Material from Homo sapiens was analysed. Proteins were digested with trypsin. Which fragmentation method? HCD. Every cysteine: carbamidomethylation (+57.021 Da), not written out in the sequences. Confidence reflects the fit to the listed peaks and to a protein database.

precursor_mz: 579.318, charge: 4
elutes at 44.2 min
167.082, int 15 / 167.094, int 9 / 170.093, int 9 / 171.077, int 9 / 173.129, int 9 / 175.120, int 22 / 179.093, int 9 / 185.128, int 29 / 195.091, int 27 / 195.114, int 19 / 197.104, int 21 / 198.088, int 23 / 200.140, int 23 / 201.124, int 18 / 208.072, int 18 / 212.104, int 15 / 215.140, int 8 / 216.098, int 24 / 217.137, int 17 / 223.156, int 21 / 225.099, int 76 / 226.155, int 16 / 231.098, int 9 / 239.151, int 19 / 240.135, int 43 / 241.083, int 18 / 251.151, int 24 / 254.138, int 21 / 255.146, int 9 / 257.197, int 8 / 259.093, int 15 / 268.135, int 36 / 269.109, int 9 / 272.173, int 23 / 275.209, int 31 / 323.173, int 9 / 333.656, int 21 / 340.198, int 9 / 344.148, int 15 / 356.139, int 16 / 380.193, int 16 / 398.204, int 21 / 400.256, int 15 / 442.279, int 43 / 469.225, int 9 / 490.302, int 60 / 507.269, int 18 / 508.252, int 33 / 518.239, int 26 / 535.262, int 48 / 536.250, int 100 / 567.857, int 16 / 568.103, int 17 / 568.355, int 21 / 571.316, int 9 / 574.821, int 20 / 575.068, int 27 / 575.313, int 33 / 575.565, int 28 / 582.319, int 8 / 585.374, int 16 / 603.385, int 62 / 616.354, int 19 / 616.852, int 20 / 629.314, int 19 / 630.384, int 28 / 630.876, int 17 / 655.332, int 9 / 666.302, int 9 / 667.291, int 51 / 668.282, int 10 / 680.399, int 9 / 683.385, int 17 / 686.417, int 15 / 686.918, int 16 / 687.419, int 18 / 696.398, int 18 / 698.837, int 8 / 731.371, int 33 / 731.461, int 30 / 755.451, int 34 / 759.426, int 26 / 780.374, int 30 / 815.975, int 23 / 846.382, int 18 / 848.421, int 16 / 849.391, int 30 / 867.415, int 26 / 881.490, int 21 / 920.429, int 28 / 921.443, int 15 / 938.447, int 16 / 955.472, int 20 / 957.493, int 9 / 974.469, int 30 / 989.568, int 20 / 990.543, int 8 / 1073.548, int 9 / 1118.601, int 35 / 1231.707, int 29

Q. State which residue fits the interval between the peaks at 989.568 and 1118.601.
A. Measured gap 129.033 versus residue mass 129.043: a match to glutamate (E).

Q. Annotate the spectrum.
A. {"198.088": "b2-H2O+", "216.098": "b2+", "257.197": "y2-H2O+", "268.135": "b5-H2O++", "275.209": "y2+", "333.656": "b6-H2O++", "356.139": "internal SHM", "398.204": "b4-H2O+", "400.256": "internal LSAK", "469.225": "internal LSHM", "490.302": "y4+", "535.262": "b5-H2O+", "536.250": "b5-NH3+", "574.821": "precursor-H2O++++", "575.068": "precursor-NH3++++", "575.313": "precursor-NH3++++ M+1", "575.565": "precursor-NH3++++ M+2", "585.374": "y5-H2O+", "603.385": "y5+", "616.354": "y10++", "616.852": "y10++ M+1", "666.302": "b6-H2O+", "667.291": "b6-NH3+", "680.399": "y11++", "759.426": "y13++", "780.374": "b7-NH3+", "815.975": "y14++", "867.415": "b8-NH3+", "881.490": "y15++", "938.447": "b9-NH3+", "955.472": "b9+", "989.568": "y8+", "1118.601": "y9+", "1231.707": "y10+"}

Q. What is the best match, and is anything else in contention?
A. QSLSHMLSAKLEEEKLSQKK [99%]

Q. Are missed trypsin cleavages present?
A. The sequence shows 3: after K10, K15 and K19.

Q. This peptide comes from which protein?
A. Coatomer subunit beta (COPB1, P53618), residues 637 to 656.

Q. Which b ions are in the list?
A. b2 and b9.